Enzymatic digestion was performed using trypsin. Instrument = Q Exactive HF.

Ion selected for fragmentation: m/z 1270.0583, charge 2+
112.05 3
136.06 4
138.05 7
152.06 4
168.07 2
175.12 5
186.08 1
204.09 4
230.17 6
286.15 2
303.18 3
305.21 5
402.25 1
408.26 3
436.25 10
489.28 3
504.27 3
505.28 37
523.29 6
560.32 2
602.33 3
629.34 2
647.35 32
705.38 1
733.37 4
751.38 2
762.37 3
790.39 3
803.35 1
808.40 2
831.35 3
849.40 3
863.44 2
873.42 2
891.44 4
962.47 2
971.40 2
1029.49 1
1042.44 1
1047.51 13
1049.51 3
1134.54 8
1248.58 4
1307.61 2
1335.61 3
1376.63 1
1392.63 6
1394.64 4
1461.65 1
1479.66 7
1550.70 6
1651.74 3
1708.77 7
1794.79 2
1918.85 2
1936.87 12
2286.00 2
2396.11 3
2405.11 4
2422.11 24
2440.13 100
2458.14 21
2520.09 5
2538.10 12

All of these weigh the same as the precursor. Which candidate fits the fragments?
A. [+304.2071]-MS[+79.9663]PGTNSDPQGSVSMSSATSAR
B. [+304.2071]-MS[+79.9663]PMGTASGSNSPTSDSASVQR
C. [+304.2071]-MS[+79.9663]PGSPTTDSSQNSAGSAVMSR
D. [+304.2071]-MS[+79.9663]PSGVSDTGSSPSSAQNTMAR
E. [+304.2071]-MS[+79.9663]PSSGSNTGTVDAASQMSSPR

B: [+304.2071]-MS[+79.9663]PMGTASGSNSPTSDSASVQR. Matched b and y ions by option: 4 for A, 20 for B, 4 for C, 4 for D and 3 for E.

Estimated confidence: 99%
Ion assignments:
y1	175.12
y2-17	286.15
y2	303.18
tag ion	305.21
y3	402.25
a1	408.26
b1	436.25
y4	489.28
b2-98	505.28
y5	560.32
b3-98	602.33
y6-18	629.34
y6	647.35
b4-98	733.37
y7	762.37
b5-98	790.39
a4	803.35
b4	831.35
y8	849.40
b6-98	891.44
b7-98	962.47
b6-18	971.40
y10-18	1029.49
b7-18	1042.44
y10	1047.51
b8-98	1049.51
y11	1134.54
y12	1248.58
b11-98	1307.61
y13	1335.61
y14	1392.63
b12-98	1394.64
y15-18	1461.65
y15	1479.66
y16	1550.70
y17	1651.74
y18	1708.77
b16-98	1794.79
y20-18	1918.85
y20	1936.87